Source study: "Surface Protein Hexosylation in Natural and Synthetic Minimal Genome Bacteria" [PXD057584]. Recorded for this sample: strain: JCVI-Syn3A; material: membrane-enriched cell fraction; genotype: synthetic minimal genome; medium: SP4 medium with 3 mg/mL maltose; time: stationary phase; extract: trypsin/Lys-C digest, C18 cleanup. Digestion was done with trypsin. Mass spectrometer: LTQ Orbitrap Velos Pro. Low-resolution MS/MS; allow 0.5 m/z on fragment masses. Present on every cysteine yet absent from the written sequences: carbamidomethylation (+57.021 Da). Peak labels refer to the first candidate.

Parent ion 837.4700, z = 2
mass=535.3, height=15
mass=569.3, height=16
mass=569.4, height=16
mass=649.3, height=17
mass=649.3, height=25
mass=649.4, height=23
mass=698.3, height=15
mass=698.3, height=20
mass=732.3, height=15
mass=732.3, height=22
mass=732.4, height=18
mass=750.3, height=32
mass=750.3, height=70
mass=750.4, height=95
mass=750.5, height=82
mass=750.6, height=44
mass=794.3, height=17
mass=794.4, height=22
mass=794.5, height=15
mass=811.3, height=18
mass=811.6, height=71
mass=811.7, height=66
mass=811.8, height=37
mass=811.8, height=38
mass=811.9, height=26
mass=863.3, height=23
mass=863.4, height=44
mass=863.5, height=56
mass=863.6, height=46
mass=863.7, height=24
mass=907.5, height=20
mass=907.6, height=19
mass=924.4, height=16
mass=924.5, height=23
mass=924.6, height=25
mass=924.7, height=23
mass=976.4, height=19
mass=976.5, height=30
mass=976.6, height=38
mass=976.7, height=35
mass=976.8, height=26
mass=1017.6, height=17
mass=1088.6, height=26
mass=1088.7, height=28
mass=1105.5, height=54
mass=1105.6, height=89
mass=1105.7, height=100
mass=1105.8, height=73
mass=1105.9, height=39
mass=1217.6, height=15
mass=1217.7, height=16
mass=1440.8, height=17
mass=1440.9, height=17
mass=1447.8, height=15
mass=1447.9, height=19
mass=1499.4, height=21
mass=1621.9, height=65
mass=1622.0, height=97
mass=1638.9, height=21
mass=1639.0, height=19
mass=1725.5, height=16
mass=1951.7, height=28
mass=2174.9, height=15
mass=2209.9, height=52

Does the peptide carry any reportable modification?
The answer is no.

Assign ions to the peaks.
1105.7,y10
750.4,y7
811.6,b7
863.5,y8
976.6,y9
1088.7,y10-NH3
649.3,y6
924.6,b8
794.4,b7-NH3
698.3,b6
907.5,b8-NH3
1447.9,y13
732.4,y7-H2O
1440.9,b13
569.3,b5
535.3,y5

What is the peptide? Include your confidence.
ILDNIELITNSTISK (secure, 99%)

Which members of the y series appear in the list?
y5, y6, y7, y8, y9, y10 and y13.